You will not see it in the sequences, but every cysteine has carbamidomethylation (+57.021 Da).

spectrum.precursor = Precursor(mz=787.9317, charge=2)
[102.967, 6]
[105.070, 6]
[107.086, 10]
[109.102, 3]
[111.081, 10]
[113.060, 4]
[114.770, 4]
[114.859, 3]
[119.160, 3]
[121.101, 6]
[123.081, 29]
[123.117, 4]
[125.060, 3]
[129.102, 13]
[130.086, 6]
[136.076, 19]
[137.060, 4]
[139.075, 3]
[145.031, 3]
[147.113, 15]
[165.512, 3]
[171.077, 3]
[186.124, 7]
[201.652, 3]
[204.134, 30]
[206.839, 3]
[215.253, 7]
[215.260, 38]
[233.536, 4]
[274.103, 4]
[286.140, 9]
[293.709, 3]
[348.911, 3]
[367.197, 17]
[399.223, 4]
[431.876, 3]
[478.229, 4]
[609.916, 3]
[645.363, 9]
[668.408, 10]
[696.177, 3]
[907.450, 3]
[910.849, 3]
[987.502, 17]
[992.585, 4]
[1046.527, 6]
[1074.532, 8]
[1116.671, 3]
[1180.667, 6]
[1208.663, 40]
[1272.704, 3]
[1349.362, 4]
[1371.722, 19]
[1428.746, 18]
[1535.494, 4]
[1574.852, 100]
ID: LGDILRPLNSEYGK
Match confidence: 99%
Modifications: none
Formula: C70H115N19O22
Theoretical neutral mass: 1573.8464 Da
Intensity explained: 61%
Bonds covered: 7 of 13
Protein match: Photosystem II reaction center protein H (psbH, P14835)
Position in protein: 7-20
Order taken from the database: L1-D3, L5-R6, P7-N9, S10-E11
Fragment assignments: 1574.852 precursor | 1208.663 b11 | 204.134 y2 | 1371.722 b12 | 136.076 imm. Y | 1428.746 b13 | 367.197 y3 | 147.113 y1 | 129.102 y1-H2O | 668.408 b6 | 286.140 b3 | 645.363 y11++ | 186.124 y2-H2O | 1046.527 y9-NH3 | 1180.667 a11 | 130.086 y1-NH3 | 399.223 b4 | 992.585 b9 | 478.229 y4-H2O | 1272.704 y11-NH3 | 907.450 y8

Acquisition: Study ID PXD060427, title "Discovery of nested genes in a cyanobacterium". Source species: Synechocystis sp. PCC 6803. Sample details: strain: PCC 6803; material: cells; genotype: wild type with plasmid pVZ322S expressing Chr1_116115-3xFLAG; treatment: bait: Chr1_116115-3xFLAG; time: 24 h after rhamnose induction; medium: CD medium (high-density cultivation); extract: anti-FLAG co-immunoprecipitation eluate. Digestion of the proteins employed trypsin. MS instrument: Q Exactive HF. Fragment peaks have been charge-reduced to 1+ wherever their charge could be determined.